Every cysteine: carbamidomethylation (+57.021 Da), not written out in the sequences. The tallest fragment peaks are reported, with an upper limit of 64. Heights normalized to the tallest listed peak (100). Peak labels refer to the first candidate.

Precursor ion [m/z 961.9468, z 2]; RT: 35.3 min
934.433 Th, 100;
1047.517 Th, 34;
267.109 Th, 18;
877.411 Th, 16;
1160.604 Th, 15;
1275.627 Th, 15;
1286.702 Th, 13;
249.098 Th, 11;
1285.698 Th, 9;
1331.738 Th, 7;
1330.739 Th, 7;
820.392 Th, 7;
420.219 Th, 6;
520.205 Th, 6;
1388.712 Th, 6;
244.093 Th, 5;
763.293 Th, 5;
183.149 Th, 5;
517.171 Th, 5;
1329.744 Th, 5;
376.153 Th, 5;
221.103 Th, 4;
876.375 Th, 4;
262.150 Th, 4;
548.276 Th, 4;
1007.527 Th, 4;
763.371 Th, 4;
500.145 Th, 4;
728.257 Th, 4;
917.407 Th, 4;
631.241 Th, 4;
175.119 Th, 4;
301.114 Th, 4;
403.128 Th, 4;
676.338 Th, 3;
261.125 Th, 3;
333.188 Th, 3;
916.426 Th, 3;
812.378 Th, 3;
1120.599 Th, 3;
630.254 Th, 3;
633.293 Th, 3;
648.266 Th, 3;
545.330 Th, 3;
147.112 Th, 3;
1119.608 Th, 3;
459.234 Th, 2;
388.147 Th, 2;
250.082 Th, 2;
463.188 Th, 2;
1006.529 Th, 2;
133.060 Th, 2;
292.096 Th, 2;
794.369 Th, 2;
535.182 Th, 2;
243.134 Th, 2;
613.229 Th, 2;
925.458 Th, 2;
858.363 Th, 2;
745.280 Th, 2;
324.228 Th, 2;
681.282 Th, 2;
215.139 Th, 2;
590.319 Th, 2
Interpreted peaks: y1 = 175.119, y2 = 262.150, y3 = 333.188, y4 = 420.219, y5 = 548.276, y6 = 676.338, y7 = 763.371, y8 = 820.392, y9 = 877.411, y10 = 934.433, y11 = 1047.517, y12 = 1160.604, y13 = 1275.627, y14 = 1388.712, b2 = 244.093, b3 = 301.114, b4 = 388.147, b5 = 535.182, b6 = 648.266, b7 = 763.293, b8 = 876.375, y10-H2O = 916.426, y10-NH3 = 917.407, b5-H2O = 517.171, b6-H2O = 630.254, b6-NH3 = 631.241, b7-H2O = 745.280, b8-CH4SO = 812.378, b8-H2O = 858.363, b9-CH4SO = 925.458, M(ox)L internal = 261.125, GSM(ox) internal = 292.096, M(ox)LD internal = 376.153, SM(ox)LD internal = 463.188
Proposed sequence: DQGSM(ox)LDLIGGGSQQSASR, 99%
Modifications: oxidation on M5 | Theoretical neutral mass: 1921.8800 Da | Mass error: -0.5 ppm | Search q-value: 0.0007 | Measured neutral mass: 1921.879 Da

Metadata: Protein digestion was performed with trypsin. Instrument for these spectra: Orbitrap Fusion.